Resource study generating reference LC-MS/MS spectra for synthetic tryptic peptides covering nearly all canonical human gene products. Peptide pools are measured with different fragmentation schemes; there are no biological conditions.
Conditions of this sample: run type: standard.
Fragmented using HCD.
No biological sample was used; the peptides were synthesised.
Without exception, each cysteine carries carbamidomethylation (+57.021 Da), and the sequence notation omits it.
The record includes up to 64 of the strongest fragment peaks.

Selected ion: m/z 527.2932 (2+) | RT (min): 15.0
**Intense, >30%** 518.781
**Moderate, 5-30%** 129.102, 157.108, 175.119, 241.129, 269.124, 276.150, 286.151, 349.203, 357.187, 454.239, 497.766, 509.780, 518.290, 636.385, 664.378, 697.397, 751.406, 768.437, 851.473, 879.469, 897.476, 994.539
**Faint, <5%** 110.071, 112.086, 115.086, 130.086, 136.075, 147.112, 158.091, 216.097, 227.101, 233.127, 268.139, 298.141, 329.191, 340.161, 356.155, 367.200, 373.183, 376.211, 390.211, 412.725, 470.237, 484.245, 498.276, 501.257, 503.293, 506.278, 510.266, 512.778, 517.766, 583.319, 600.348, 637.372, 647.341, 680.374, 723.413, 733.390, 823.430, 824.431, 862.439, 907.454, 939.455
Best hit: REAPPLSQR [0.99]
PTMs: none; Chemical formula: C44H76N16O14; Precursor error: -0.8 ppm; Share of listed intensity explained: 79%; Measured neutral mass: 1052.572 Da
Explained peaks: 175.119 [y1]; 390.211 [y3]; 503.293 [y4]; 600.348 [y5]; 697.397 [y6]; 349.203 [y6++]; 768.437 [y7]; 897.476 [y8]; 286.151 [b2]; 357.187 [b3]; 454.239 [b4]; 276.150 [b5++]; 664.378 [b6]; 751.406 [b7]; 376.211 [b7++]; 879.469 [b8]; 157.108 [y1-H2O]; 158.091 [y1-NH3]; 373.183 [y3-NH3]; 583.319 [y5-NH3]; 680.374 [y6-NH3]; 268.139 [b2-H2O]; 269.124 [b2-NH3]; 340.161 [b3-NH3]; 733.390 [b7-H2O]; 367.200 [b7-H2O++]; 862.439 [b8-NH3]; 329.191 [a3]; 636.385 [a6]; 723.413 [a7]; 851.473 [a8]; 518.290 [prec-H2O++]; 518.781 [prec-NH3++]; 216.097 [int. SQ]; 298.141 [int. EAP]; 112.086 [imm. R-NH3]